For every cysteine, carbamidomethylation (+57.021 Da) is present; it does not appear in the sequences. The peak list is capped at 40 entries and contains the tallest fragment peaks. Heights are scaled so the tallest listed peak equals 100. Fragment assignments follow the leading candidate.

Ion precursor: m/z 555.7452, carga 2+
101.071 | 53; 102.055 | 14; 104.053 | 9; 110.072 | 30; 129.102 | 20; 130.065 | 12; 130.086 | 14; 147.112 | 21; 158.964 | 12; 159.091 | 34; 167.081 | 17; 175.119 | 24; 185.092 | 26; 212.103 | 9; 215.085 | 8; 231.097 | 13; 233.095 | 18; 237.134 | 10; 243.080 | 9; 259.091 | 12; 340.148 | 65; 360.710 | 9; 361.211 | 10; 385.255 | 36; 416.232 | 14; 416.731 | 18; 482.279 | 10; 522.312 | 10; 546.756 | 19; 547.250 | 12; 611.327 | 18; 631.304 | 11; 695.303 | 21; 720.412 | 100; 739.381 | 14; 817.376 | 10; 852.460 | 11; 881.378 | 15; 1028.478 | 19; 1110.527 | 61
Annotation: y1 +K at 147.11, y6 at 695.30, y7 +W at 881.38, y1-H2O at 129.10, y1-NH3 at 130.09, y6-CH4SO at 631.30, b2-H2O at 212.10, a1 at 101.07, E immonium at 102.06, M immonium at 104.05, W immonium at 159.09
Top candidate: QTWTENM(+15.99)GK (0.90)
Mods: oxidation on M7
Monoisotopic mass: 1109.4812 Da
Share of listed intensity explained: 26%
Cleavages seen: 3 of 8
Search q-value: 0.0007
Source protein: DNA topoisomerase 2 (top2b, Q1LUT2)
Organism: Danio rerio
Observed mass: 1109.476 Da
Residues the ladder does not order: Q1-T2, T4-G8

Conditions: organism=Danio rerio. Experimental condition: material: larval heads. Digestion of the proteins employed trypsin. Which instrument? Q Exactive. The software merged each recognised isotope cluster into one peak at charge 1.